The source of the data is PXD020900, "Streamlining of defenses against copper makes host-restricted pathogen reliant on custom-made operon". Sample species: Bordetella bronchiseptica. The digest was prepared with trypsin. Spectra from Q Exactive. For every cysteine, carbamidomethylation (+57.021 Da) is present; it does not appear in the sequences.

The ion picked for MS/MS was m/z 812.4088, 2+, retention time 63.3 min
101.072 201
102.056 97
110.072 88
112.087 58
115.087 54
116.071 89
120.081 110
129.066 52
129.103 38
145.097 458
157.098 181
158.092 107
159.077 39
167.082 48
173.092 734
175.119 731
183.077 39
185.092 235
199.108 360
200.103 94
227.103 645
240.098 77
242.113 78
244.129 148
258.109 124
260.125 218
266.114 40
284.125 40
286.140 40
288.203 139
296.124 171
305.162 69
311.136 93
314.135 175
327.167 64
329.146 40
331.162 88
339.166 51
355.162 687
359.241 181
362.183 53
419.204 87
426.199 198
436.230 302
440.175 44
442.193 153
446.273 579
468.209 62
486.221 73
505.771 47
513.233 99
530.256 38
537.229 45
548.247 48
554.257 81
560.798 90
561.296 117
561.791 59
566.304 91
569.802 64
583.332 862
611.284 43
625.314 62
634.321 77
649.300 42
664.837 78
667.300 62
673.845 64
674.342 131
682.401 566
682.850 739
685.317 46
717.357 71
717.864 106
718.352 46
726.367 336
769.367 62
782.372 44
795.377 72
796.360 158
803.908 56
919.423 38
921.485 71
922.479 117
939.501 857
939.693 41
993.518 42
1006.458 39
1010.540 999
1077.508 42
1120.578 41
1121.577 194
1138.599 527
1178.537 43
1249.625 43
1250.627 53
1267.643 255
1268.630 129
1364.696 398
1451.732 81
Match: TASPEQAQEVHSAIR
Match confidence: confident, 99%
Alternative assignments: none close
Modified residues: none
Chemical formula: C67H110N22O25
Explained intensity: 85%
Cleavages seen: 12 of 14
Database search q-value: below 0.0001
Organism: Bordetella bronchiseptica
Measured neutral mass: 1622.803 Da
Residues whose order the peaks leave open: T1-A2, Q8-E9
Identified fragments: [(1010.540, "y9"), (583.332, "y5"), (939.501, "y8"), (682.850, "y12²⁺"), (173.092, "b2"), (175.119, "y1"), (355.162, "int(PEQ)"), (227.103, "int(PE)"), (446.273, "y4"), (682.401, "y6"), (1138.599, "y10"), (145.097, "a2"), (1364.696, "y12"), (199.108, "int(PE-CO)"), (726.367, "y13²⁺"), (1267.643, "y11"), (185.092, "int(SP)"), (260.125, "b3"), (101.072, "Q immonium"), (426.199, "int(PEQA)"), (1121.577, "y10-NH3"), (157.098, "int(SP-CO)"), (359.241, "y3"), (314.135, "int(SPE)"), (296.124, "int(SPE-H2O)"), (442.193, "int(SPEQ)"), (288.203, "y2"), (674.342, "y12-NH3²⁺"), (258.109, "int(EQ)"), (561.296, "y10-H2O²⁺ isotope"), (922.479, "y8-NH3"), (158.092, "y1-NH3"), (717.864, "y13-H2O²⁺ isotope"), (102.056, "E immonium"), (200.103, "int(QA)"), (311.136, "int(EQA-H2O)"), (566.304, "y5-NH3"), (560.798, "y10-H2O²⁺"), (110.072, "H immonium"), (1451.732, "y13"), (554.257, "int(PEQAQ)"), (242.113, "b3-H2O"), (240.098, "int(EQ-H2O)"), (634.321, "y11²⁺"), (486.221, "b5"), (717.357, "y13-H2O²⁺"), (921.485, "y8-H2O"), (569.802, "y10²⁺"), (673.845, "y12-H2O²⁺"), (625.314, "y11-H2O²⁺"), (468.209, "b5-H2O"), (667.300, "b7-H2O"), (112.087, "R-NH3 immonium"), (1250.627, "y11-H2O isotope"), (339.166, "b4-H2O"), (167.082, "int(SP-H2O)"), (505.771, "y9²⁺"), (685.317, "b7"), (1249.625, "y11-H2O"), (1178.537, "b11"), (993.518, "y9-NH3"), (1120.578, "y10-H2O"), (329.146, "int(EQA)"), (159.077, "int(AS)")]